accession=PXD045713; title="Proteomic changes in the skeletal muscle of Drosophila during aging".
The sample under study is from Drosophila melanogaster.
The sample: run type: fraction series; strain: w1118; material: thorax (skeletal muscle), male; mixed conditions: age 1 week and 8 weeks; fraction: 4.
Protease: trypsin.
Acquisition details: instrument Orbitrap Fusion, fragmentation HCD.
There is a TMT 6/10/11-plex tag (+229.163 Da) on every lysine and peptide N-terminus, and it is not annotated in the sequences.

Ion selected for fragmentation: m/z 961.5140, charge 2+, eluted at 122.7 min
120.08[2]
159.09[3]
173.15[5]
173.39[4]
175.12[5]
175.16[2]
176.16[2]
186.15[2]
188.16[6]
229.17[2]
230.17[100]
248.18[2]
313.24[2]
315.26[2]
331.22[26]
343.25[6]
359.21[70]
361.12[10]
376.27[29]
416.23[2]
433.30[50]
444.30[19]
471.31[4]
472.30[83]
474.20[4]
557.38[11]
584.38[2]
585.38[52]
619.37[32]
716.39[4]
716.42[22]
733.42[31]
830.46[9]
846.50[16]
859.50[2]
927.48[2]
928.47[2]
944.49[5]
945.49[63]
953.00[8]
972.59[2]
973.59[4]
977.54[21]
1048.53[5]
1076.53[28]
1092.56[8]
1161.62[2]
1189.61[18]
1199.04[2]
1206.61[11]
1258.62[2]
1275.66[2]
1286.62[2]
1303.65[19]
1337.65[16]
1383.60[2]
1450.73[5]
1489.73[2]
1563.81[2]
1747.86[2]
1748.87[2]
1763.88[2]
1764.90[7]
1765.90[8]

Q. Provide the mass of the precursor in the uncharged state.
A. 1921.013 Da, which is the difference m/z − 1.00728 multiplied by 2.

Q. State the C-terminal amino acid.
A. It is lysine (K).

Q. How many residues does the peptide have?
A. Residue count: 12.

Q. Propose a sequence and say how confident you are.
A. ELIMNDMLNWGK
Confidence in the match: 0.99

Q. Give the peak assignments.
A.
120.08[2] ?
159.09[3] imm. W
173.15[5] ?
173.39[4] ?
175.12[5] ?
175.16[2] ?
176.16[2] ?
186.15[2] ?
188.16[6] ?
229.17[2] ?
230.17[100] intact tag
248.18[2] ?
313.24[2] ?
315.26[2] ?
331.22[26] a1
343.25[6] ?
359.21[70] b1
361.12[10] internal MND
376.27[29] y1
416.23[2] ?
433.30[50] y2
444.30[19] a2
471.31[4] ?
472.30[83] b2
474.20[4] internal IMND
557.38[11] a3
584.38[2] ?
585.38[52] b3
619.37[32] y3
716.39[4] y4-NH3
716.42[22] b4
733.42[31] y4
830.46[9] b5
846.50[16] y5
859.50[2] ?
927.48[2] b6-H2O
928.47[2] b6-NH3
944.49[5] ?
945.49[63] b6
953.00[8] precursor-NH3++
972.59[2] ?
973.59[4] ?
977.54[21] y6
1048.53[5] a7
1076.53[28] b7
1092.56[8] y7
1161.62[2] a8
1189.61[18] b8
1199.04[2] ?
1206.61[11] y8
1258.62[2] ?
1275.66[2] a9
1286.62[2] b9-NH3
1303.65[19] b9
1337.65[16] y9
1383.60[2] ?
1450.73[5] y10
1489.73[2] b10
1563.81[2] y11
1747.86[2] ?
1748.87[2] ?
1763.88[2] ?
1764.90[7] ?
1765.90[8] ?

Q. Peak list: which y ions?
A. y1, y2, y3, y4, y5, y6, y7, y8, y9, y10 and y11.